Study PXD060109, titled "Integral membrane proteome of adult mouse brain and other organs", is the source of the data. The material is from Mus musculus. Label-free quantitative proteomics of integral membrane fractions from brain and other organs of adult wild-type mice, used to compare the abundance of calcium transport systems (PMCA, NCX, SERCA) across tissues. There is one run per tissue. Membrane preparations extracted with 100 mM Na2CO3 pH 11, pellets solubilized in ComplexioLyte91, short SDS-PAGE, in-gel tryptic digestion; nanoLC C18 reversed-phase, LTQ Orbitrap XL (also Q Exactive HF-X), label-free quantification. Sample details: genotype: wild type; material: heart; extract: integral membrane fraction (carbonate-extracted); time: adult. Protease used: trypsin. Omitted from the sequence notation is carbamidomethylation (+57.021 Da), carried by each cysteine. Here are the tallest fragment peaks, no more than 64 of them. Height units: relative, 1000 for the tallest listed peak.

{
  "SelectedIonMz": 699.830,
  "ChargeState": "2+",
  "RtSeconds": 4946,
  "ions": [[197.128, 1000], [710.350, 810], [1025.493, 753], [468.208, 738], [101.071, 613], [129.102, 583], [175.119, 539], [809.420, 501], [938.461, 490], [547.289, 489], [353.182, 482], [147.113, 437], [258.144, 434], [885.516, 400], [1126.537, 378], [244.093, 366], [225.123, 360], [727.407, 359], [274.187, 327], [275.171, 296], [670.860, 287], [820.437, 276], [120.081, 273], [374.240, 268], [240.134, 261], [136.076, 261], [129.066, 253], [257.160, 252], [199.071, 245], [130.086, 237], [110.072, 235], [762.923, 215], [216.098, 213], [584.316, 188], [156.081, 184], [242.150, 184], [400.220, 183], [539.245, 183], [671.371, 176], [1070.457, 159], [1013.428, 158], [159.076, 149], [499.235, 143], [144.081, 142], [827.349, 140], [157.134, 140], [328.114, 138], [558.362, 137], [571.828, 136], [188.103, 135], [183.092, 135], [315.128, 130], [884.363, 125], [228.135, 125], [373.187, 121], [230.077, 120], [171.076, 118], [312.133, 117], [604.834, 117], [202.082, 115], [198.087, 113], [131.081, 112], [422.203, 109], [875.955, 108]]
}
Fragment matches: 147.11 -> y1, 400.22 -> y4, 547.29 -> y5, 710.35 -> y6, 809.42 -> y7, 938.46 -> y8, 1025.49 -> y9, 1126.54 -> y10, 159.08 -> b2, 129.10 -> y1-H2O, 130.09 -> y1-NH3, 131.08 -> a2, 120.08 -> immonium F, 136.08 -> immonium Y
Peptide matches:
1. ASNTSEVYFD[-18.0106]GVK: good
Theoretical neutral mass: 1397.6463 Da | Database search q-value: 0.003 | Protein match: Very long-chain specific acyl-CoA dehydrogenase, mitochondrial (Acadvl, P50544) | Residues: 305-317 | Measured neutral mass: 1397.645 Da | Order not fixed by the main ion series: A1-S2, D10-V12